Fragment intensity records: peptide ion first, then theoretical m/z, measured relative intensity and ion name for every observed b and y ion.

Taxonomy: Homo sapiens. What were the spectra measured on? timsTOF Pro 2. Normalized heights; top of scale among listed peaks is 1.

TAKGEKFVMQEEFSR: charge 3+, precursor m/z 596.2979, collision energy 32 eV
{358.208, 0.70} [b4] {381.711, 0.24} [b7++] {398.185, 0.24} [y6++] {409.219, 0.64} [y3] {431.245, 1.00} [b8++] {463.705, 0.45} [y7++] {487.251, 0.25} [b5] {496.765, 0.29} [b9++]
{538.262, 0.62} [y4] {560.795, 0.43} [b10++] {615.346, 0.34} [b6] {650.821, 0.10} [y10++] {667.305, 0.93} [y5] {715.343, 0.65} [y11++] {762.414, 0.69} [b7] {763.371, 0.55} [b13++]
{795.363, 0.42} [y6] {807.901, 0.10} [y13++] {861.483, 0.50} [b8] {926.404, 0.25} [y7] {992.523, 0.10} [b9] {1025.472, 0.10} [y8] {1172.541, 0.22} [y9]

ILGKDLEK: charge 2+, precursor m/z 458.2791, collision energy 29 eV
{276.155, 0.29} [y2] {389.239, 0.56} [y3] {504.266, 0.44} [y4] {527.319, 0.40} [b5] {632.361, 0.17} [y5] {689.383, 1.00} [y6] {769.445, 0.08} [b7] {802.467, 0.40} [y7]

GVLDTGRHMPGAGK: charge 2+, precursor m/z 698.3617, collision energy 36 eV
{270.181, 0.57} [b3] {385.208, 0.48} [b4] {699.378, 0.92} [b7] {1011.515, 1.00} [y10] {1121.552, 0.66} [b11] {1126.542, 0.14} [y11]

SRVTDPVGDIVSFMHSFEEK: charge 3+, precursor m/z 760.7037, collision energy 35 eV
{276.155, 0.37} [y2] {328.672, 0.21} [b6++] {378.206, 0.39} [b7++] {388.682, 0.23} [y6++] {405.198, 0.26} [y3] {406.717, 0.10} [b8++] {444.257, 0.09} [b4] {454.203, 0.46} [y7++]
{464.230, 0.94} [b9++] {520.772, 0.96} [b10++] {527.737, 0.48} [y8++] {552.266, 0.30} [y4] {559.283, 0.67} [b5] {570.306, 0.10} [b11++] {571.253, 1.00} [y9++] {613.822, 0.31} [b12++]
{620.787, 0.64} [y10++] {639.298, 0.55} [y5] {656.336, 0.49} [b6] {677.329, 0.53} [y11++] {752.877, 0.09} [b14++] {755.405, 0.23} [b7] {763.353, 0.12} [y13++] {776.357, 0.87} [y6]
{812.426, 0.22} [b8] {861.414, 0.45} [y15++] {864.922, 0.10} [b16++] {907.398, 0.61} [y7] {927.453, 0.78} [b9] {969.451, 0.40} [y17++] {1002.978, 0.59} [b18++] {1040.537, 0.35} [b10]
{1054.466, 0.10} [y8] {1067.499, 0.26} [b19++] {1139.605, 0.23} [b11] {1141.498, 0.41} [y9] {1226.638, 0.21} [b12] {1240.567, 0.23} [y10] {1353.651, 0.29} [y11]

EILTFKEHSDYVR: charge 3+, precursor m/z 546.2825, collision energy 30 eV
{437.251, 0.07} [y3] {517.257, 0.59} [y8++] {552.278, 0.16} [y4] {590.791, 0.35} [y9++] {639.310, 0.50} [y5] {641.315, 0.92} [y10++] {697.857, 0.28} [y11++] {776.369, 0.21} [y6]
{905.411, 1.00} [y7] {1033.506, 0.09} [y8] {1281.622, 0.35} [y10]

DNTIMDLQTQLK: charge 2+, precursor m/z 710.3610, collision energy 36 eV
{331.125, 0.85} [b3] {444.209, 0.88} [b4] {489.303, 1.00} [y4] {617.362, 0.86} [y5] {845.473, 0.64} [y7] {976.513, 0.92} [y8] {1089.597, 0.46} [y9] {1190.645, 0.17} [y10]

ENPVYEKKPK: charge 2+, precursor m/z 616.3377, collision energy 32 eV
{244.093, 0.22} [b2] {244.166, 0.09} [y2] {341.146, 0.45} [b3] {372.261, 0.19} [y3] {440.214, 0.09} [b4] {500.355, 0.18} [y4] {603.277, 0.48} [b5] {629.398, 0.89} [y5]
{792.461, 1.00} [y6] {891.530, 0.20} [y7] {988.510, 0.17} [b8] {988.583, 0.10} [y8] {1085.563, 0.08} [b9]

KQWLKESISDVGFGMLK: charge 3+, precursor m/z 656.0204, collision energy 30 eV
{260.197, 0.60} [y2] {407.235, 0.33} [b6++] {443.240, 0.57} [b3] {448.259, 0.51} [y4] {450.751, 0.21} [b7++] {550.809, 0.69} [b9++] {556.324, 0.71} [b4] {595.327, 1.00} [y5]
{608.322, 0.17} [b10++] {652.349, 0.69} [y6] {657.856, 0.90} [b11++] {684.419, 0.30} [b5] {705.869, 0.79} [y13++] {751.417, 0.30} [y7] {788.412, 0.56} [b14++] {855.450, 0.51} [y15++]
{866.444, 0.16} [y8] {919.479, 0.81} [y16++] {953.476, 0.67} [y9] {1066.560, 0.36} [y10] {1153.592, 0.19} [y11] {1215.637, 0.67} [b10] {1282.635, 0.33} [y12]

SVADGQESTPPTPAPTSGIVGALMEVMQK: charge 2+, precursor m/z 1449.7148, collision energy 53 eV
{634.323, 0.41} [y5] {687.294, 0.52} [b7] {875.374, 0.93} [b9] {1170.527, 1.00} [b12] {1560.812, 0.78} [y15]

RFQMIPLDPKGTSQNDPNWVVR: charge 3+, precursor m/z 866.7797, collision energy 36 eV
{559.335, 0.27} [y4] {676.360, 0.22} [b5] {750.881, 0.34} [y13++] {770.431, 0.12} [y6] {799.408, 0.51} [y14++] {800.419, 0.31} [b14++] {885.458, 0.25} [y7] {914.954, 0.53} [b16++]
{1001.524, 1.00} [b8] {1084.052, 0.47} [y19++] {1127.559, 0.21} [y9] {1212.610, 0.57} [b21++] {1214.591, 0.12} [y10]

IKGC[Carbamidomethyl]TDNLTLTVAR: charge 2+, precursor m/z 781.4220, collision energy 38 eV
{242.186, 0.57} [b2] {299.208, 0.70} [b3] {345.224, 0.73} [y3] {446.272, 1.00} [y4] {459.238, 0.16} [b4] {559.356, 0.95} [y5] {560.286, 0.81} [b5] {660.404, 0.73} [y6]
{675.313, 0.66} [b6] {789.356, 0.65} [b7] {887.531, 0.15} [y8] {1002.558, 0.50} [y9] {1003.488, 0.14} [b9] {1103.605, 0.31} [y10] {1217.620, 0.32} [b11] {1263.636, 0.14} [y11]
{1320.658, 0.46} [y12]

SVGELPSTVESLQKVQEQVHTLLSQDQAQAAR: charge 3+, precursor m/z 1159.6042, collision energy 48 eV
{486.256, 0.26} [b5] {644.347, 0.24} [y6] {719.873, 1.00} [y13++] {769.408, 0.28} [y14++] {887.433, 0.23} [y8] {1087.549, 0.13} [y10] {1196.141, 0.31} [y21++] {1417.233, 0.26} [b26++]
{1496.278, 0.30} [y27++] {1651.847, 0.33} [b31++]

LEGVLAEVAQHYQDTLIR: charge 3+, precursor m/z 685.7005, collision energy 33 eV
{243.134, 0.50} [b2] {288.203, 0.27} [y2] {300.155, 0.59} [b3] {399.224, 0.68} [b4] {401.287, 0.25} [y3] {502.335, 0.35} [y4] {512.308, 0.10} [b5] {523.275, 0.52} [y8++]
{587.304, 0.36} [y9++] {617.362, 0.11} [y5] {622.823, 0.55} [y10++] {672.357, 0.46} [y11++] {736.878, 0.11} [y12++] {745.420, 0.25} [y6] {772.397, 0.48} [y13++] {828.939, 0.41} [y14++]
{878.473, 0.10} [y15++] {906.984, 0.30} [y16++] {908.484, 1.00} [y7] {971.505, 0.39} [y17++] {1045.542, 0.35} [y8] {1173.601, 0.21} [y9] {1244.638, 0.71} [y10] {1310.674, 0.10} [b12]
{1343.707, 0.24} [y11] {1472.749, 0.15} [y12]

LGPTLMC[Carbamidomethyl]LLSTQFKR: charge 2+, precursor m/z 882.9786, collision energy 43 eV
{303.214, 0.57} [y2] {369.213, 0.73} [b4] {450.282, 0.29} [y3] {613.338, 0.33} [b6] {679.389, 1.00} [y5] {766.421, 0.46} [y6] {992.589, 0.12} [y8] {1086.569, 0.37} [b10]
{1152.619, 0.59} [y9] {1283.660, 0.27} [y10] {1396.744, 0.24} [y11] {1497.792, 0.34} [y12]